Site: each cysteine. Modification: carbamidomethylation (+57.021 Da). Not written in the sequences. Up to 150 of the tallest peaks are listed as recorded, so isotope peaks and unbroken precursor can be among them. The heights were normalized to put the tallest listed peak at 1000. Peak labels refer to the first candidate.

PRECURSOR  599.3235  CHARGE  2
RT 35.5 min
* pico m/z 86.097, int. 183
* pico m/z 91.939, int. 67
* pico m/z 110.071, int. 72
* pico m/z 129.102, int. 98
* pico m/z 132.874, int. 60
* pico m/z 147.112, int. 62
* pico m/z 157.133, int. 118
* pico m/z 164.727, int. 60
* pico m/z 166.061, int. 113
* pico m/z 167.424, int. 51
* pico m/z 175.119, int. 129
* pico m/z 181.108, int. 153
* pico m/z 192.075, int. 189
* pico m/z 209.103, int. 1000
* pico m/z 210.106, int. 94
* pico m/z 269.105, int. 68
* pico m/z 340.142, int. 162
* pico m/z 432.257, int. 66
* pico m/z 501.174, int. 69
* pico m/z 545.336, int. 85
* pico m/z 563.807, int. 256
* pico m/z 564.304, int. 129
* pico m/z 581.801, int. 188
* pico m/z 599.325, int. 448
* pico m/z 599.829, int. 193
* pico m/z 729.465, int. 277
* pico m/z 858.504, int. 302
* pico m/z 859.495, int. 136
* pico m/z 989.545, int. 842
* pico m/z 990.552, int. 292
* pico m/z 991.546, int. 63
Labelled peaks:
- y1 +R, 175.119
- y3 +KE, 432.257
- y4 +L, 545.336
- y6 +AL, 729.465
- y7 +E, 858.504
- y8 +M, 989.545
- y9++ +H, 563.807
- b2 +AH, 209.103
- b3 +M, 340.142
- a2, 181.108
- prec++, 599.325
- internal HM, 269.105
- Imm-L/I, 86.097
- Imm-H, 110.071
- b2 isotope, 210.106
- y9++ isotope, 564.304
- prec++ isotope, 599.829
- y8 isotope, 990.552
Rank 1: AHMEALLKER
Certainty: very strong, 99%
Modifications: none
Calculated monoisotopic mass: 1196.6336 Da
Backbone bonds with an ion: 7 of 9
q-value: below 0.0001
Species: Bacillus atrophaeus

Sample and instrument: Sampled organism(s): Bacillus atrophaeus ATCC 9372. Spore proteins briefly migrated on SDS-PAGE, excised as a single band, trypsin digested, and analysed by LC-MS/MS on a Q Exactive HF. Conditions of this sample: strain: ATCC 9372; material: spores; extract: SDS-PAGE single band, trypsin digest. Protein cleavage by trypsin. Acquisition instrument: Q Exactive HF.